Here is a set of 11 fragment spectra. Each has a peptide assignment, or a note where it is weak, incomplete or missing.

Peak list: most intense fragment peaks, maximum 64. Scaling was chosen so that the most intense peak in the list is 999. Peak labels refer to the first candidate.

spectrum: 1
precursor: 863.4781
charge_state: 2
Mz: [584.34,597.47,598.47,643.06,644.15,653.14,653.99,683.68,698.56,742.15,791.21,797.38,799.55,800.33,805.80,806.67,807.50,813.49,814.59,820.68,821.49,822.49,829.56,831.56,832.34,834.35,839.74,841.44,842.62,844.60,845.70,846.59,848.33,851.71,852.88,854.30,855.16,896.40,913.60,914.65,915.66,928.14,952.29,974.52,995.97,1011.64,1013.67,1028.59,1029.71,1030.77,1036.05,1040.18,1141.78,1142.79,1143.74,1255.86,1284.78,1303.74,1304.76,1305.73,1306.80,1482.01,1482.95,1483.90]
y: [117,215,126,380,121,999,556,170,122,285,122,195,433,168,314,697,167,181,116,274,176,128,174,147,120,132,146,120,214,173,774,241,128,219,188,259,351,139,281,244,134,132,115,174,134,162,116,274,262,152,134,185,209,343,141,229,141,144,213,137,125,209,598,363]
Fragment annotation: 584.34 = b5; 597.47 = y5; 805.80 = y14++; 854.30 = precursor-H2O++; 913.60 = y8; 1011.64 = y9-NH3; 1028.59 = y9; 1141.78 = y10; 1482.01 = y13
Sequence: DQVQLLDTTNPKKPK isolated at M+1 - very low, 20% / DQVQLLDTTN[+0.9840]PKKPK - very low, 10% / something unlisted - medium, 70%
A deamidated peptide is hard to tell from a heavier isotope of the unmodified one.

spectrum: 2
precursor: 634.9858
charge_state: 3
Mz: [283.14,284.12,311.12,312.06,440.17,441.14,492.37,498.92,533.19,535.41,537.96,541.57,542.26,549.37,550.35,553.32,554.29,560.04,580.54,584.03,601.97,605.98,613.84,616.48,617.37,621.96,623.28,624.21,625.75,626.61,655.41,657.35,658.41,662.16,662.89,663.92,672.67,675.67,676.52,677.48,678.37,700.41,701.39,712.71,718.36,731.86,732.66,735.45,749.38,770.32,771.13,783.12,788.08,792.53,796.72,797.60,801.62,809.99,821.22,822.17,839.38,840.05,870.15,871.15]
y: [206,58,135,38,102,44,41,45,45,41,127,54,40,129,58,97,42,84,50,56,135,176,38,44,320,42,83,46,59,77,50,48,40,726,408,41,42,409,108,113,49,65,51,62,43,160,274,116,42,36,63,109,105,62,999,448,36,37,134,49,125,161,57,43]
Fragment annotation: 283.14 = a2; 311.12 = b2; 440.17 = b3; 492.37 = y4; 537.96 = y11++; 549.37 = y5; 550.35 = y5 M+1; 553.32 = b4; 554.29 = b4 M+1; 601.97 = y12++; 675.67 = y13++; 677.48 = b12++; 700.41 = b5; 718.36 = y7-NH3; 731.86 = y14++; 735.45 = y7; 792.53 = y8; 796.72 = y15++; 870.15 = y16++
Sequence: YFELFKPNAGGEGGFIR isolated at M+1 - high, 99%
Calculated monoisotopic mass: 1900.9472 Da; Backbone bonds with an ion: 10 of 16; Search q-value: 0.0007

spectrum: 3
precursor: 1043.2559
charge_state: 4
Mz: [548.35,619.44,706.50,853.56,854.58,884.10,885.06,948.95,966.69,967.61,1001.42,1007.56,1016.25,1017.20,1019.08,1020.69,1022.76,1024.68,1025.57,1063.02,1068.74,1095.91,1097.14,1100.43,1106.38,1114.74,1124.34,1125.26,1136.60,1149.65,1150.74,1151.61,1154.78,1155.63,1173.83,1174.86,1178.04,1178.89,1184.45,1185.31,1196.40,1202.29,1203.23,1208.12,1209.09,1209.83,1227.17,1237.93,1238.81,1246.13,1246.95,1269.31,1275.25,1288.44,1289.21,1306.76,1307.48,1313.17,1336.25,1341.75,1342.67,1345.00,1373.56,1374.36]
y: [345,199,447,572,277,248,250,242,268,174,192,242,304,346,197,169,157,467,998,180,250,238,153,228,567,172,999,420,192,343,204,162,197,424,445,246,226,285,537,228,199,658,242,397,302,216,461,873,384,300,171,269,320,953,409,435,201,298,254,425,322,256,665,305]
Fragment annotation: 548.35 = y6; 619.44 = y7; 706.50 = y8; 853.56 = y9; 854.58 = y9 M+1; 966.69 = y10; 967.61 = y10 M+1; 1020.69 = y11-NH3; 1288.44 = b23++; 1336.25 = b24-H2O++; 1341.75 = b38+++
Sequence: SAGKKQEFEGVSYTIEELTENSFNDVDIALFSAGGSISK isolated at M+2 - fairly high, 85% / something unlisted - very low, 15%
Calculated monoisotopic mass: 4167.0172 Da; Backbone bonds with an ion: 7 of 38; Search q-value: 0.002

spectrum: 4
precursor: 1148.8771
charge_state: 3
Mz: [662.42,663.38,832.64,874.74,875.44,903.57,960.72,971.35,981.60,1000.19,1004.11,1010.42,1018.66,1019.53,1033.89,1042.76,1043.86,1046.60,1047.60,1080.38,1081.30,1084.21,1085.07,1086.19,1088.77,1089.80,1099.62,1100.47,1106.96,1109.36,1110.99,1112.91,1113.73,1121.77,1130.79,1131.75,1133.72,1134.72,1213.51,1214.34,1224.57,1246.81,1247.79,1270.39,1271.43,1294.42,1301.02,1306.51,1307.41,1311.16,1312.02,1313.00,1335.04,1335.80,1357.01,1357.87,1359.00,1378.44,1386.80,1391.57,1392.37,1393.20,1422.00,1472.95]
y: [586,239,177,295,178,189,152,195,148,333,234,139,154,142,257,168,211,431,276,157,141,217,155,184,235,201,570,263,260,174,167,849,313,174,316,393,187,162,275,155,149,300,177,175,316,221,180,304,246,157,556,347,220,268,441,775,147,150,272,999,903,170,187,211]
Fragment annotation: 662.42 = y5; 663.38 = y5 M+1; 832.64 = y7; 903.57 = y8; 981.60 = b8; 1018.66 = y9; 1042.76 = b17++; 1133.72 = y10; 1134.72 = y10 M+1; 1246.81 = y11; 1247.79 = y11 M+1; 1294.42 = b11; 1306.51 = b22++; 1391.57 = b24++
Sequence: IMDFLSHHPESC[+57.0215]HMLTFLLDDAGIPLNYR isolated at M+2 - fairly high, 90%
Calculated monoisotopic mass: 3441.6308 Da; Backbone bonds with an ion: 9 of 28; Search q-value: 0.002

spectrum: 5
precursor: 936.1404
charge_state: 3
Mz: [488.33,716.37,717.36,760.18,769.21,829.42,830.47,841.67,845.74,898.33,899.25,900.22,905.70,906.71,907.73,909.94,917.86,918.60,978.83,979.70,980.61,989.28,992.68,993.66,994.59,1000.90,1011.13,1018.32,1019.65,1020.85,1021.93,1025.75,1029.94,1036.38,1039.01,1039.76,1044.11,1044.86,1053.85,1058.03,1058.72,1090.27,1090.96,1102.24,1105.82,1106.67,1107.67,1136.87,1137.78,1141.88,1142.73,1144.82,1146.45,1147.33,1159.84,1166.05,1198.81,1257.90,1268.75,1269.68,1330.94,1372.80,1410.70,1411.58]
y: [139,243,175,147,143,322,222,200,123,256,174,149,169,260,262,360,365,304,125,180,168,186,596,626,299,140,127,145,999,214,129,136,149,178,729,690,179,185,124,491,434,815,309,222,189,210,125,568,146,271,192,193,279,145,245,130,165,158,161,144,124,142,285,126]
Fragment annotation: 488.33 = y4; 716.37 = y6; 769.21 = b16++; 829.42 = y7; 830.47 = y7 M+1; 841.67 = b17-H2O++; 979.70 = b19-H2O++; 992.68 = y8; 1102.24 = b21++; 1105.82 = y9; 1136.87 = b12; 1137.78 = b12 M+1; 1198.81 = b23-H2O++ or y23-H2O++; 1268.75 = y10; 1269.68 = y10 M+1
Sequence: VYKATGTGSIASGDEVYLYINNPMLK isolated at M+2 - fairly high, 85% / something unlisted - very low, 15%
Calculated monoisotopic mass: 2803.4102 Da; Backbone bonds with an ion: 8 of 25; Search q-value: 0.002

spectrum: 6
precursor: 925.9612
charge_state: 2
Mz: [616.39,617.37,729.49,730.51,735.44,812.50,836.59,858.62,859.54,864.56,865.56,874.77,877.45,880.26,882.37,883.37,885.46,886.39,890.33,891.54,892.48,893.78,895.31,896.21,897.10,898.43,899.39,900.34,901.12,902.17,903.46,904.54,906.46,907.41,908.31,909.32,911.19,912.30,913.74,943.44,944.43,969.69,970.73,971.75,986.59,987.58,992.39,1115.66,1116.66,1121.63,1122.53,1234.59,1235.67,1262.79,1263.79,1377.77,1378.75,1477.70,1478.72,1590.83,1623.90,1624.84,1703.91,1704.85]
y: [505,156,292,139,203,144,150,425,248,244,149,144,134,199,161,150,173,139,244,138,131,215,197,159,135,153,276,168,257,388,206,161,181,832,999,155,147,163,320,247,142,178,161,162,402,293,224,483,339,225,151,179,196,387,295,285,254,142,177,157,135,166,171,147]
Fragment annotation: 616.39 = y5; 617.37 = y5 M+1; 729.49 = y6; 730.51 = y6 M+1; 735.44 = b6; 812.50 = y13++; 858.62 = y7; 859.54 = y7 M+1; 864.56 = b7; 865.56 = b7 M+1; 969.69 = y8-NH3; 986.59 = y8; 987.58 = y8 M+1; 992.39 = b8; 1115.66 = y9; 1116.66 = y9 M+1; 1121.63 = b9; 1122.53 = b9 M+1; 1234.59 = b10; 1262.79 = y10; 1263.79 = y10 M+1; 1377.77 = y11; 1378.75 = y11 M+1; 1477.70 = b12; 1590.83 = b13; 1623.90 = y13; 1624.84 = y13 M+1; 1703.91 = b14; 1704.85 = b14 M+1
Sequence: LLDMDFEQEIDQILK isolated at M+1 - high, 99%
Calculated monoisotopic mass: 1848.9179 Da; Backbone bonds with an ion: 11 of 14; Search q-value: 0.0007

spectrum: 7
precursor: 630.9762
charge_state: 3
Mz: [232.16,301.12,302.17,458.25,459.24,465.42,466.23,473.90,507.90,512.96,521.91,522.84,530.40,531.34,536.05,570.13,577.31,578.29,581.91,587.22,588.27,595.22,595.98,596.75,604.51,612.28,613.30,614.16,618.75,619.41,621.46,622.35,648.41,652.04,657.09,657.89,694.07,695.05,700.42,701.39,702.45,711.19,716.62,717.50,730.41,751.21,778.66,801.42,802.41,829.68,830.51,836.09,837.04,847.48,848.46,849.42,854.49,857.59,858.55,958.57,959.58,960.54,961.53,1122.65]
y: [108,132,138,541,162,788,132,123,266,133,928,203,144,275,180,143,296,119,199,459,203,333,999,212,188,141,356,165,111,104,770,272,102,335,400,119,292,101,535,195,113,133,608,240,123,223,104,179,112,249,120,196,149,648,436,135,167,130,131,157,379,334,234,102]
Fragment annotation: 232.16 = y2; 458.25 = y4; 459.24 = y4 M+1; 465.42 = b8++; 512.96 = b9-H2O++; 521.91 = b9++; 577.31 = b5; 578.29 = b5 M+1; 587.22 = y5; 588.27 = y5 M+1; 595.22 = b10++; 613.30 = y10++; 652.04 = b11++; 657.09 = y11++; 700.42 = y6; 701.39 = y6 M+1; 716.62 = b12++; 778.66 = y13++; 801.42 = b7; 802.41 = b7 M+1; 829.68 = b14++; 836.09 = y14++; 847.48 = y7; 848.46 = y7 M+1
Sequence: FADKDSHQIFLEPEGR isolated at M+2 - high, 99%
Calculated monoisotopic mass: 1887.9115 Da; Backbone bonds with an ion: 11 of 15; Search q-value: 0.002

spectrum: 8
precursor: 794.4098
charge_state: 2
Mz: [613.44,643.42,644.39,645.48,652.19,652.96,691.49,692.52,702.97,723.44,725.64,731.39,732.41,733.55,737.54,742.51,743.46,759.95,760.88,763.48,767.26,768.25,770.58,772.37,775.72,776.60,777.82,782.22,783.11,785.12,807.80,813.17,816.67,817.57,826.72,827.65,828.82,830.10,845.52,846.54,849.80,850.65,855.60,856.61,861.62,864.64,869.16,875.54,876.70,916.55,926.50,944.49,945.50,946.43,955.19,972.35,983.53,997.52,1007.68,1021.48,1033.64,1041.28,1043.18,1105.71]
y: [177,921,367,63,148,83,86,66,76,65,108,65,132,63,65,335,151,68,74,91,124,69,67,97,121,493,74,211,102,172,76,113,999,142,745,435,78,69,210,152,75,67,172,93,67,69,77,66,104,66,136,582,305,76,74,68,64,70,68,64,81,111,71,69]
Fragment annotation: 643.42 = y6; 644.39 = y6 M+1; 732.41 = b7; 733.55 = b7 M+1; 742.51 = y7; 743.46 = y7 M+1; 785.12 = precursor-H2O++; 845.52 = b8; 855.60 = y8; 856.61 = y8 M+1; 916.55 = a9; 926.50 = b9-H2O; 944.49 = b9; 945.50 = b9 M+1
Sequence: GVSMEDLLVPVNSAR isolated at M+1 - low, 45% / something unlisted - low, 55%

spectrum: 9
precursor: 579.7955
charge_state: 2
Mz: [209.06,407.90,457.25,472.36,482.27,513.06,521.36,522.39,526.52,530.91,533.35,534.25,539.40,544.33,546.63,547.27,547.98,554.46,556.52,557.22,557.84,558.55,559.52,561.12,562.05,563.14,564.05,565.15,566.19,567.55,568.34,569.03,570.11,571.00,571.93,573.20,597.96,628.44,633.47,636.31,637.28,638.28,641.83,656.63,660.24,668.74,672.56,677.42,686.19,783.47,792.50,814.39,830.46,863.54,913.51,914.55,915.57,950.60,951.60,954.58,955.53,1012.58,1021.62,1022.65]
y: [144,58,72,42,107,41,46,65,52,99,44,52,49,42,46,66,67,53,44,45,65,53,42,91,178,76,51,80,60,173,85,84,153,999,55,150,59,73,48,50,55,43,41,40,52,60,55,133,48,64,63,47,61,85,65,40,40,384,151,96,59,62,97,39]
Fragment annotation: 209.06 = b2; 482.27 = b5; 521.36 = b6-H2O; 539.40 = b6; 571.00 = precursor-H2O++; 677.42 = y6; 792.50 = y7; 814.39 = b8; 863.54 = y8; 913.51 = b9; 914.55 = b9 M+1; 950.60 = y9; 951.60 = y9 M+1; 1012.58 = b10; 1021.62 = y10; 1022.65 = y10 M+1
Sequence: HASAN[+0.9840]GFQVVK - high, 99%
Calculated monoisotopic mass: 1157.5829 Da; Backbone bonds with an ion: 9 of 10; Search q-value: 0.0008

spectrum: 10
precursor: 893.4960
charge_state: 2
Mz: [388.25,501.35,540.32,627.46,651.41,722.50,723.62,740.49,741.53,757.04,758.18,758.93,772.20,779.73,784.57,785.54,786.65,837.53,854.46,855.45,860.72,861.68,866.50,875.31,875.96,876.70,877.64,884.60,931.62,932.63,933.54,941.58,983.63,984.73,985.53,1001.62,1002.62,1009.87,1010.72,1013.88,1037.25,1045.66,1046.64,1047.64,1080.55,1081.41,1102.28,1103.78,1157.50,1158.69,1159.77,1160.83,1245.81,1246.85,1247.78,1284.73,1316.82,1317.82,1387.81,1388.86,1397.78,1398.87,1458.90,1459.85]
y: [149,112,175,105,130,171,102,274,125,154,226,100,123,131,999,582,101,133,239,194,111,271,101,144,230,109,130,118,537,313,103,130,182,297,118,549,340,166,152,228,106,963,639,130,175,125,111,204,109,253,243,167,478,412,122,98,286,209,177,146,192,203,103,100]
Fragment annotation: 388.25 = y3; 501.35 = y4; 540.32 = b6; 627.46 = b7; 722.50 = b8-H2O; 723.62 = b8-H2O M+1; 740.49 = b8; 741.53 = b8 M+1; 779.73 = y15++; 784.57 = y7; 785.54 = y7 M+1; 837.53 = b9-NH3; 854.46 = b9; 931.62 = y8; 932.63 = y8 M+1; 983.63 = b10-H2O; 1001.62 = b10; 1002.62 = b10 M+1; 1045.66 = y9; 1046.64 = y9 M+1; 1158.69 = y10; 1245.81 = y11; 1246.85 = y11 M+1; 1284.73 = b13; 1316.82 = y12; 1317.82 = y12 M+1; 1387.81 = y13; 1388.86 = y13 M+1; 1397.78 = b14; 1398.87 = b14 M+1; 1458.90 = y14; 1459.85 = y14 M+1
Sequence: VQVAAASLNFPDALQIK isolated at M+1 - high, 99%
Calculated monoisotopic mass: 1783.9832 Da; Backbone bonds with an ion: 11 of 16; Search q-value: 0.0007

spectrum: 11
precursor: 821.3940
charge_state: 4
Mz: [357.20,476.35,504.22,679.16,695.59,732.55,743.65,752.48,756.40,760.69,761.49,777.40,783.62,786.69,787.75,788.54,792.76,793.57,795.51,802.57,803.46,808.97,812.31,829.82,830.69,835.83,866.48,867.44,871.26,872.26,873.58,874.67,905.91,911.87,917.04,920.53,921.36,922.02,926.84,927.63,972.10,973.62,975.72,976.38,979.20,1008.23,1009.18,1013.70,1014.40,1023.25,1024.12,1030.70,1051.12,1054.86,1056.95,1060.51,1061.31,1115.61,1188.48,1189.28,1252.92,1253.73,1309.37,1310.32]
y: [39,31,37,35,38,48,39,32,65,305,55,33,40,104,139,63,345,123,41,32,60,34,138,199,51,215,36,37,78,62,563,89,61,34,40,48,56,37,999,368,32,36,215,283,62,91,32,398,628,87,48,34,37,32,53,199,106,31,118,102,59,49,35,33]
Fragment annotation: 357.20 = b3; 752.48 = y6; 777.40 = b6; 792.76 = y21+++; 835.83 = y22+++; 866.48 = y8; 873.58 = y23+++; 926.84 = y24+++; 972.10 = y17++; 975.72 = y25+++; 976.38 = y9-H2O; 1013.70 = y26+++; 1188.48 = y21++; 1309.37 = y23++
Sequence: LENFC[+57.0215]IEPTSFTVKEESQFKGGETEFVK isolated at M+2 - high, 98%
Calculated monoisotopic mass: 3279.5646 Da; Backbone bonds with an ion: 9 of 27; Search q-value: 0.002

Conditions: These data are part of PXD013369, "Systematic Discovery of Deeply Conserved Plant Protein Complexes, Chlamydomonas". The sample derives from Chlamydomonas reinhardtii. Co-fractionation mass spectrometry (CF-MS) of Chlamydomonas reinhardtii native protein extracts, used to find conserved plant protein complexes. Whole-organism extract of strain UTEX 90 was separated by size exclusion and by ion exchange chromatography. An attempted nuclear extract of the cell-wall-less strain UTEX 2337 was separated by size exclusion. Each fraction was analysed by LC-MS/MS. Recorded for this sample: run type: fraction series; strain: UTEX 2337 (cell wall-less); material: whole cells; extract: nuclear extract (CelLytic PN kit); method: size exclusion fractionation (BioSep-SEC-s4000), Orbitrap Fusion; fraction: 34. Enzyme: trypsin. Fragments were measured at unit resolution, so match them within 0.5 m/z.